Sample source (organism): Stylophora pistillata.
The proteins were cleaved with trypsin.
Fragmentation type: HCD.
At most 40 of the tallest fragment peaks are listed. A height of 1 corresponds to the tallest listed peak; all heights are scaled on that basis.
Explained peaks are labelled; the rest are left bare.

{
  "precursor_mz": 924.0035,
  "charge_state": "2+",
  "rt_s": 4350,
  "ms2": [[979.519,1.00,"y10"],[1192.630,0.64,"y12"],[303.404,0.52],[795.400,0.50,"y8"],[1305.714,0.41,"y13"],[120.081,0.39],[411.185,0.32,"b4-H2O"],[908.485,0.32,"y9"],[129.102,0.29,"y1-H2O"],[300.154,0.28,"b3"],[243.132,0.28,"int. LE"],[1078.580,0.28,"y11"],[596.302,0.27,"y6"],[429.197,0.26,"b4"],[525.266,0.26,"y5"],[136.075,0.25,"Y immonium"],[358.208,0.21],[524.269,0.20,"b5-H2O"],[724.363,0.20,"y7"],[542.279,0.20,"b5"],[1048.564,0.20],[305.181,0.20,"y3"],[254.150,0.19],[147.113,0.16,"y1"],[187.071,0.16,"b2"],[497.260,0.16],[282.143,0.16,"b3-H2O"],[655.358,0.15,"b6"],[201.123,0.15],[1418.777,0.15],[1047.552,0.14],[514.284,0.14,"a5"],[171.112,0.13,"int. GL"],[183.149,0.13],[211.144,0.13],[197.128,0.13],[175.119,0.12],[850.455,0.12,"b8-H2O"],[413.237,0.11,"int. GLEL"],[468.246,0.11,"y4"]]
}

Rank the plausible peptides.
EGLELLNVAIAQAGYTGK
P(correct): 0.99

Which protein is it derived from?
Enolase (ENO1, A0A2B4S5S2), residues 223 to 240.

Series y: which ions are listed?
y1, y3, y4, y5, y6, y7, y8, y9, y10, y11, y12 and y13.